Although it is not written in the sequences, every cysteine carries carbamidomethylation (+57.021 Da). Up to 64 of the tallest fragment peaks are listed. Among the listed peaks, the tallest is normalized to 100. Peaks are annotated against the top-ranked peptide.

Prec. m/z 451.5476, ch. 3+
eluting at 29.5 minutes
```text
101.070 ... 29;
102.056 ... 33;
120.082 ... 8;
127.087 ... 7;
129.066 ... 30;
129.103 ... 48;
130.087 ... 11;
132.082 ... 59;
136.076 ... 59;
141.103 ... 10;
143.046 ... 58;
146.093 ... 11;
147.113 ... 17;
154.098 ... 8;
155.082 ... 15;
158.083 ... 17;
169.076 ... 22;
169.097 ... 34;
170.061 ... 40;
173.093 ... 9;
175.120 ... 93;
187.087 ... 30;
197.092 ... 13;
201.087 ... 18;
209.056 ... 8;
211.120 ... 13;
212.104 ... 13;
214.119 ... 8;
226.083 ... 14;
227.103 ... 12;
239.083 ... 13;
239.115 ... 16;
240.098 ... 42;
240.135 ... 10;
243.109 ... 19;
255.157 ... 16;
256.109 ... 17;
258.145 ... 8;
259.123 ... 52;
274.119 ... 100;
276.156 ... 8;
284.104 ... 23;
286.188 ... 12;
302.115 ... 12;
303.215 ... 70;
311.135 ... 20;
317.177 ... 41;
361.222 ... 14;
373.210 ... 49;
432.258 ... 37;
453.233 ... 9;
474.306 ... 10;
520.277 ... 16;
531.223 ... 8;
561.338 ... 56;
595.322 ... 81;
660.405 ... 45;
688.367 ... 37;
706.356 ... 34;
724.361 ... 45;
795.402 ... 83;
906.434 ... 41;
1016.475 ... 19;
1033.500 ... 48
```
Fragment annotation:
175.12,y1 +R
303.22,y2 +K
432.26,y3 +E
595.32,y4 +Y
724.36,y5 +E
795.40,y6 +A
302.12,b2 +DW
286.19,y2-NH3
706.36,y5-H2O
906.43,y7-NH3
453.23,y7-H2O²⁺
1033.50,y8-H2O
284.10,b2-H2O
274.12,a2
173.09,internal-AE-CO
201.09,internal-AE
240.14,internal-EK-H2O
258.15,internal-EK
101.07,Imm-Q
102.06,Imm-E
136.08,Imm-Y
Best hit: DWQQAEYEKR 99%
Molecular formula: C59H85N17O20
Precursor mass error: +3.9 ppm
Intensity explained: 46%
Precursor neutral mass: 1351.621 Da
Order not fixed by the main ion series: D1-W2

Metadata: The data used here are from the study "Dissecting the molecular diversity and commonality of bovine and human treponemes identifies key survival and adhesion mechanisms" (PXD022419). Sample details: organism: Treponema sp. T19; material: cell pellet. The peptides result from digestion with trypsin. The mass spectrometer used for acquisition was Q Exactive.